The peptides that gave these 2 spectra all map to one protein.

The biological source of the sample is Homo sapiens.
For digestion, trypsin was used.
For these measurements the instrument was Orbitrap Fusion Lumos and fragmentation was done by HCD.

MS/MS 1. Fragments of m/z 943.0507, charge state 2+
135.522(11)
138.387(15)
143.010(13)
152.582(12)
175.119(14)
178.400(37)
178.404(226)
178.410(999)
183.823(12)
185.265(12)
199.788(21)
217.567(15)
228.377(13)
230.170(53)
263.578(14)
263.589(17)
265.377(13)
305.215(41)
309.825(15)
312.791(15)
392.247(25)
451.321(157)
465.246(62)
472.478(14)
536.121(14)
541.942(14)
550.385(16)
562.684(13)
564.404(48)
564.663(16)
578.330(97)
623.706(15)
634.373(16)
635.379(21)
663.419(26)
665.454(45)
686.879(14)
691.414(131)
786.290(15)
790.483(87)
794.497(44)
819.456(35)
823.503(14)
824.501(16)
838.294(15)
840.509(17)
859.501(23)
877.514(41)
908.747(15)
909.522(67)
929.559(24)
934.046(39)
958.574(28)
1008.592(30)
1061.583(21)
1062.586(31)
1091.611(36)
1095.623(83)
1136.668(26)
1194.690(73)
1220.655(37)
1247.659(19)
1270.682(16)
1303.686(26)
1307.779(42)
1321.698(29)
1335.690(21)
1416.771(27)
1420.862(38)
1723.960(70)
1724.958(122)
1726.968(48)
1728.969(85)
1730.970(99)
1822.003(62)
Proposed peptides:
#1 [TMTpro]-C[Carbamidomethyl]LIVSVDETIK[TMTpro]: very high
Ion assignments: cleaved tag at 305.22, y1 at 451.32, b1 at 465.25, y2 at 564.40, b2 at 578.33, a3 at 663.42, y3 at 665.45, b3 at 691.41, b4 at 790.48, y4 at 794.50, b5-H2O at 859.50, b5 at 877.51, y5 at 909.52, prec-H2O²⁺ at 934.05, b6-H2O at 958.57, y6 at 1008.59, b7 at 1091.61, y7 at 1095.62, y8 at 1194.69, b8 at 1220.66, b9-H2O at 1303.69, y9 at 1307.78, b9 at 1321.70, b10-H2O at 1416.77, y10 at 1420.86

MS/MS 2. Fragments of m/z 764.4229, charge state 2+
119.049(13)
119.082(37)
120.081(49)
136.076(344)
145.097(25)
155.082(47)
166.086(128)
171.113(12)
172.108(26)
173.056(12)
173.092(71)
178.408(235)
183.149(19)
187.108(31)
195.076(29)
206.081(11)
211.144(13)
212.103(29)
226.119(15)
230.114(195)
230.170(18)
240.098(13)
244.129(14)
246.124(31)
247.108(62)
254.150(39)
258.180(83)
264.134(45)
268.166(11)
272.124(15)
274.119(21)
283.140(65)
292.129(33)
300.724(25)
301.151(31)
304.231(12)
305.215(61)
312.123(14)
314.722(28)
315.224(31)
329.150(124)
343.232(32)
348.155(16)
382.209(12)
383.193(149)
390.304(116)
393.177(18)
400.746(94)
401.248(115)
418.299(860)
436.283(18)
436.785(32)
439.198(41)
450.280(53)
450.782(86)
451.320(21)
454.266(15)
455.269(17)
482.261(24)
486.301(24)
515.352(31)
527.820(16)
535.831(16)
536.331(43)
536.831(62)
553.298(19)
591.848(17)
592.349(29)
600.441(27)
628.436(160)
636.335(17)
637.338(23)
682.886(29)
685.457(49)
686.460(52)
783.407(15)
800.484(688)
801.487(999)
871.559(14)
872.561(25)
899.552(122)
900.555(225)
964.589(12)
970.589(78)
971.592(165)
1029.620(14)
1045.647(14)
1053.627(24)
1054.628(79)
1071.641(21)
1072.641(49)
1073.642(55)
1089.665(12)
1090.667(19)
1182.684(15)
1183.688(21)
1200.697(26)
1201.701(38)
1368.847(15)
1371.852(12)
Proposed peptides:
#1 [TMTpro]-LPIGDVATQYF: very high
Ion assignments: Imm-F at 120.08, Imm-Y at 136.08, y1 at 166.09, PIG internal at 268.17, GDV internal at 272.12, ATQ-H2O internal at 283.14, ATQ internal at 301.15, cleaved tag at 305.22, y2 at 329.15, PIGD internal at 383.19, a1 at 390.30, TQY internal at 393.18, b1 at 418.30, y3-H2O at 439.20, PIGDV internal at 482.26, b2 at 515.35, PIGDVA internal at 553.30, a3 at 600.44, b3 at 628.44, b4 at 685.46, b5 at 800.48, a6 at 871.56, b6 at 899.55, b7 at 970.59, b8-H2O at 1053.63, b8 at 1071.64

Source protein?
T-complex protein 1 subunit eta (CCT7, Q99832).

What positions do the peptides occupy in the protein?
LPIGDVATQYF (293-303), CLIVSVDETIK (511-521).

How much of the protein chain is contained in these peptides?
Together they cover 22 out of 543 residues (4%).